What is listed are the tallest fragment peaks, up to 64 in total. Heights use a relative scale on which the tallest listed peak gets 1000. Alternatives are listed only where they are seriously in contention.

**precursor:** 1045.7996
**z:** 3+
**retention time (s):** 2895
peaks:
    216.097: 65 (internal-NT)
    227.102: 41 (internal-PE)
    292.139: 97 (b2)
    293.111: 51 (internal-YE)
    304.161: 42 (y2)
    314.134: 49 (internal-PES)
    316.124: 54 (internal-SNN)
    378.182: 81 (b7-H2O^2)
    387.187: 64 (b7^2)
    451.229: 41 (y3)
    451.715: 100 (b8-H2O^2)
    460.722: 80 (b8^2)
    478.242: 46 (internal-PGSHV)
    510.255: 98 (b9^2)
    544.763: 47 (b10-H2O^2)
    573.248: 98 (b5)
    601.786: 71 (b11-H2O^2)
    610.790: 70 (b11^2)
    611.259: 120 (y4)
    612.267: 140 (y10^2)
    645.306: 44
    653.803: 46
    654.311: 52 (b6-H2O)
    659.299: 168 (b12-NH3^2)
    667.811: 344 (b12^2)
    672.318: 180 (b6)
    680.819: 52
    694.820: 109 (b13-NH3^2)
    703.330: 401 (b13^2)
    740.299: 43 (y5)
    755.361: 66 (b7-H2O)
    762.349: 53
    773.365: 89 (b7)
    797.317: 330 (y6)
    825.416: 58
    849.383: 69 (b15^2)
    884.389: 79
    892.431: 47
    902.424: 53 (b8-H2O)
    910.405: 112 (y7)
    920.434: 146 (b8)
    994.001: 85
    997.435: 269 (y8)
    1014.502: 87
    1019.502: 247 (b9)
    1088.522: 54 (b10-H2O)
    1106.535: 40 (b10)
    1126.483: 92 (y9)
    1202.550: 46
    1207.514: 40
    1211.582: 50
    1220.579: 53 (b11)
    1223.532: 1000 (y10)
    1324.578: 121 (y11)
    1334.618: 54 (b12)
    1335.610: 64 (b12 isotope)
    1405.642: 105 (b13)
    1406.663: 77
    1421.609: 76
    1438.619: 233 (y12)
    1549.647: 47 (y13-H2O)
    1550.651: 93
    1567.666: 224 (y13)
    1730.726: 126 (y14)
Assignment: [+57.0215]-HPGSHVTFVSNNAYENTPESLGEC[+57.0215]FER
Estimated confidence: toss-up, 60%
Next best: H[+57.0215]PGSHVTFVSNNAYENTPESLGEC[+57.0215]FER (long shot, 10%)
Measured neutral mass: 3134.377 Da

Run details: Derived from Phaeodactylum tricornutum. Recorded for this sample: material: cells. The proteins underwent trypsin digestion. Instrument = Q Exactive Plus.